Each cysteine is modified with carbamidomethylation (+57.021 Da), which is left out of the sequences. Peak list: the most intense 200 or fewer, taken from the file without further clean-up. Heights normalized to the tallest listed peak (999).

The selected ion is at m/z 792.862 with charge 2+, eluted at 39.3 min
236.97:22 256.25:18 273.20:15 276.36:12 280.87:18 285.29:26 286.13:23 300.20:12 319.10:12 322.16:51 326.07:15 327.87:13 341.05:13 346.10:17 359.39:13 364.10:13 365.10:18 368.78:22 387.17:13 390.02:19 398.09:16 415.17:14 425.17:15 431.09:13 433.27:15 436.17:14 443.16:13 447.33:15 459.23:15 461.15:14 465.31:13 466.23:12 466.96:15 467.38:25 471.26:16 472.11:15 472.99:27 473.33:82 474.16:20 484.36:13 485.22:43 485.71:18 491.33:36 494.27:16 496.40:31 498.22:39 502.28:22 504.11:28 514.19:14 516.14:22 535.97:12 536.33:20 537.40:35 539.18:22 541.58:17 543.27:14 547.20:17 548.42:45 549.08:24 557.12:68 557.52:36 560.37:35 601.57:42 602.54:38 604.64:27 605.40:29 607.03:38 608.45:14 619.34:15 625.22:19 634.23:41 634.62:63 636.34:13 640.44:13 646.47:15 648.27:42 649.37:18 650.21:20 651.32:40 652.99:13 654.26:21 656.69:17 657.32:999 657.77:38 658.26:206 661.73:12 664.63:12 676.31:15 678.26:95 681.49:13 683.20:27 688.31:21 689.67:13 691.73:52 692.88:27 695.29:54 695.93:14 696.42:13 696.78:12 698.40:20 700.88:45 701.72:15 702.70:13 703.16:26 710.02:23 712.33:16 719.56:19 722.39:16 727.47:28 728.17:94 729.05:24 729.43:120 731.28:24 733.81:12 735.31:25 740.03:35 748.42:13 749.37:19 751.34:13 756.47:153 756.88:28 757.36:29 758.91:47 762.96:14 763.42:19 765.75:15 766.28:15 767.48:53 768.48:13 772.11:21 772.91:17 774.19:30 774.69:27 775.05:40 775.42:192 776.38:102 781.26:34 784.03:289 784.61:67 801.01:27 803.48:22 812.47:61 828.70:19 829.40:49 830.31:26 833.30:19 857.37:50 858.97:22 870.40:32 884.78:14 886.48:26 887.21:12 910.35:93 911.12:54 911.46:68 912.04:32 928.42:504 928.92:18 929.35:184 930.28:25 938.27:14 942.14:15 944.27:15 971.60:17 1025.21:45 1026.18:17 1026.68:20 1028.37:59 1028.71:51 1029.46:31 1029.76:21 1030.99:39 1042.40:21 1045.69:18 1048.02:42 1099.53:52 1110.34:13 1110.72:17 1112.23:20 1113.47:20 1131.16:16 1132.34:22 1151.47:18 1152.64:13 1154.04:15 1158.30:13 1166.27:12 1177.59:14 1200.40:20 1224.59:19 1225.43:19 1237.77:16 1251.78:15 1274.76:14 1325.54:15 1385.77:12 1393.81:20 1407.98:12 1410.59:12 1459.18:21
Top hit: DSDPAAGNTVPSPGGSR
Assignment confidence: confident
PTMs: none; Share of listed intensity explained: 34%; From protein: RRM domain-containing protein (AB1Y20_003890, A0AB34J5Z4); Organism: Prymnesium parvum; Neutral mass: 1583.709 Da; Order taken from the database: D1-A5, G7-N8, P13-R17
Matched peaks: y5 = 473.33 | y6 = 560.37 | y7 = 657.32 | y8 = 756.47 | y9 = 857.37 | y12 = 1099.53 | b6 = 557.12 | b8 = 728.17 | b9 = 829.40 | b10 = 928.42 | b6-H2O = 539.18 | b10-H2O = 910.35 | parent-H2O++ = 784.03 | y5 isotope = 474.16 | b8 isotope = 729.05 | b9 isotope = 830.31

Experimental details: The specimen is from Prymnesium parvum. The sample: strain: 12B1; material: lyophilized cell pellet; extract: tryptic peptides (urea/SDS lysate). Protease used: trypsin. Instrument and fragmentation method: Orbitrap Fusion, CID. Expect fragment mass errors of up to 0.5 m/z.